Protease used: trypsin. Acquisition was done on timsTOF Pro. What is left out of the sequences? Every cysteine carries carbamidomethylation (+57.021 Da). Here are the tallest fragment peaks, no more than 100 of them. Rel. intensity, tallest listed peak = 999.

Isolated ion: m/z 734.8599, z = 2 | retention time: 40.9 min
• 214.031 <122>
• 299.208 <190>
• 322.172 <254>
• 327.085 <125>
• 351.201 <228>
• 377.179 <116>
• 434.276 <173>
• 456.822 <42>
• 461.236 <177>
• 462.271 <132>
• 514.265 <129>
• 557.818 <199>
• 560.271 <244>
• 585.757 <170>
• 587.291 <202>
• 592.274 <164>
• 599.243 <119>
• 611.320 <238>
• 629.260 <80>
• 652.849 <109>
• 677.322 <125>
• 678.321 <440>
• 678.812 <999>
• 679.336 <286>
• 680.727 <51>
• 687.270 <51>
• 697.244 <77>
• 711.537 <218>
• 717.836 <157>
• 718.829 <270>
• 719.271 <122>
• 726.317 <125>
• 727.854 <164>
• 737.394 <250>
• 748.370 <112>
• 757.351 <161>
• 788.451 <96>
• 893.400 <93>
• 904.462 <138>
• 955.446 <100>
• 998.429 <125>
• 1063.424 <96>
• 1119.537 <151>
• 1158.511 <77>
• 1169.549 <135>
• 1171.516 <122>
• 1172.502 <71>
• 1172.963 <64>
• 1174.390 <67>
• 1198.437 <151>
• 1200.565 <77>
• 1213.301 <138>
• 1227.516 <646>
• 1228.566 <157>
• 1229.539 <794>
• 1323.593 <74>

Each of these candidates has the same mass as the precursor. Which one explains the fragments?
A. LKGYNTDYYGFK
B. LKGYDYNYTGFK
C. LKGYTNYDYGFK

Best fit: A

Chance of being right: 0.99
Assignments: [(299.208, "b3"), (351.201, "y3"), (434.276, "a4"), (462.271, "b4"), (514.265, "y4"), (585.757, "y9++"), (677.322, "y5"), (678.321, "y11++"), (893.400, "y7"), (955.446, "b8"), (1158.511, "b10-NH3"), (1227.516, "y10")]